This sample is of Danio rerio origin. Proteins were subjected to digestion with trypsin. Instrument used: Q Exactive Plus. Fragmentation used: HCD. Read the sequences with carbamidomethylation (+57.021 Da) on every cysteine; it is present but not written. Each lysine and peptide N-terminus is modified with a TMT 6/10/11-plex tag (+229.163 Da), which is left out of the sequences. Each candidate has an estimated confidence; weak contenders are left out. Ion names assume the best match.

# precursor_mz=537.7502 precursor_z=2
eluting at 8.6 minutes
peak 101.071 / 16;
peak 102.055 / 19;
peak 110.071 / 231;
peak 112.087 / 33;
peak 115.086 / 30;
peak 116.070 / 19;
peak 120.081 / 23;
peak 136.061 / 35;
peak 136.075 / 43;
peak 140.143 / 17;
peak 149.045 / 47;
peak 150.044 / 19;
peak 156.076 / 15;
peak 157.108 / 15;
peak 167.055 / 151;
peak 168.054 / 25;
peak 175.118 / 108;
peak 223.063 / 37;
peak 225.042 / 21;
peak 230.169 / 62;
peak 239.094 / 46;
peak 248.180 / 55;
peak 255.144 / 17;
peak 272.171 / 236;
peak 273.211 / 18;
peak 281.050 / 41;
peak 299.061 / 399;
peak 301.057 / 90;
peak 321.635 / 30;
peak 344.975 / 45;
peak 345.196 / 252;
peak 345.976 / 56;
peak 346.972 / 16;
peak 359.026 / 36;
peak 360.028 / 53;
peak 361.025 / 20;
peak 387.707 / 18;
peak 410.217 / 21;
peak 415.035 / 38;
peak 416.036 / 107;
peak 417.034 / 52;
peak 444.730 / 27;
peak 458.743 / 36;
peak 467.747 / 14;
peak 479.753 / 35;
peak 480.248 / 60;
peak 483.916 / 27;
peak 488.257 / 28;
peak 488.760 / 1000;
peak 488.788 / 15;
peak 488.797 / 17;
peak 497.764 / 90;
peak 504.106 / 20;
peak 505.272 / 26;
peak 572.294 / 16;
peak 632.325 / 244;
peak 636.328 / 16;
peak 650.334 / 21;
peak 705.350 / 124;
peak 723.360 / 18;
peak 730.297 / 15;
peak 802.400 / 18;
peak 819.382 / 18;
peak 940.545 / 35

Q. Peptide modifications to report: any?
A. Yes, this peptide has phosphorylation on S5.

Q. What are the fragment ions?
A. 175.118 y(1) +R; 272.171 y(2) +P; 730.297 y(6); 345.196 b(1) +D; 636.328 b(4) +PGH; 157.108 y(1)-H2O; 255.144 y(2)-NH3; 632.325 y(6)-H3PO4; 705.350 b(5)-H3PO4; 802.400 b(6)-H3PO4; 488.760 precursor-H3PO4++; 110.071 imm. H; 112.087 imm. R-NH3; 230.169 cleaved tag

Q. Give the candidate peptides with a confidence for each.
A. DPGHS(ph)PR
Probability: 95%
Competing matches: nothing close

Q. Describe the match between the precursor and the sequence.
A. 0.0 ppm, based on a calculated m/z of 537.7502.